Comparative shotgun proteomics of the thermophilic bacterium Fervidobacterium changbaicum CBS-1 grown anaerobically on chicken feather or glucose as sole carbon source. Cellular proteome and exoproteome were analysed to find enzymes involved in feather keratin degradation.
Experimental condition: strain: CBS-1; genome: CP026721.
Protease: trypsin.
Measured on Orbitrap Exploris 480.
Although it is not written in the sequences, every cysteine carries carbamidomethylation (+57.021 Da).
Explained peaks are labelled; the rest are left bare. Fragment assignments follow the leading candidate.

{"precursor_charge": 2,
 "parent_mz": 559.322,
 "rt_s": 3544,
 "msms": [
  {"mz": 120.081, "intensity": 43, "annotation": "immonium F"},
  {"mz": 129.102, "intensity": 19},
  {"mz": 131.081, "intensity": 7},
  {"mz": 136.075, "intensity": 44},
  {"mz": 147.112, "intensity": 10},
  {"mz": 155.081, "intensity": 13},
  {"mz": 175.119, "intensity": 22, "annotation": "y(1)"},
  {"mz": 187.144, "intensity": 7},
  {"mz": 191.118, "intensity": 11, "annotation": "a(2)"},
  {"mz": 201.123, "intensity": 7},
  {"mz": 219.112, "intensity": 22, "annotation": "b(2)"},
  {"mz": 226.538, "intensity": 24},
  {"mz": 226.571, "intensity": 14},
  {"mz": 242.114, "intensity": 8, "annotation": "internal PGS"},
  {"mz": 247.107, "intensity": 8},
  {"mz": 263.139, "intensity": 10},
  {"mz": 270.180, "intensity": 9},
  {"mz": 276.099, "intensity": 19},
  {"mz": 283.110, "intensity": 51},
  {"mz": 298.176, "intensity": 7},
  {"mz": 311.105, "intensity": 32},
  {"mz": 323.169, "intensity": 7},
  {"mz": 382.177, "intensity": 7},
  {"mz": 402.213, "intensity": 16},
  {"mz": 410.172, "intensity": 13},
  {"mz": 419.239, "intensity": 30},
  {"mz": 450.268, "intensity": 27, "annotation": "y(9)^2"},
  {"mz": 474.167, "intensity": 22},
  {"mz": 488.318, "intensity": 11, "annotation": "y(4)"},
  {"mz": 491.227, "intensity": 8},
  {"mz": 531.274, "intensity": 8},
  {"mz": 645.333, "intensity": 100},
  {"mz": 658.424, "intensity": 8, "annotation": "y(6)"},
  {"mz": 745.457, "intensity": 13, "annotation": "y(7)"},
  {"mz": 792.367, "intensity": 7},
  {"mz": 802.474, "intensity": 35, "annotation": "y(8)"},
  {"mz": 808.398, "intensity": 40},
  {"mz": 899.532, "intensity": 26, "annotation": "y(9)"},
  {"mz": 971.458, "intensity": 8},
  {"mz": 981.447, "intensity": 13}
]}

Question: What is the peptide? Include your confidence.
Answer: FAPGSVAIISR 99%

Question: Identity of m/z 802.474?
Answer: The signal at m/z 802.474 is annotated y(8): the last 8 residues (GSVAIISR), charge 1+.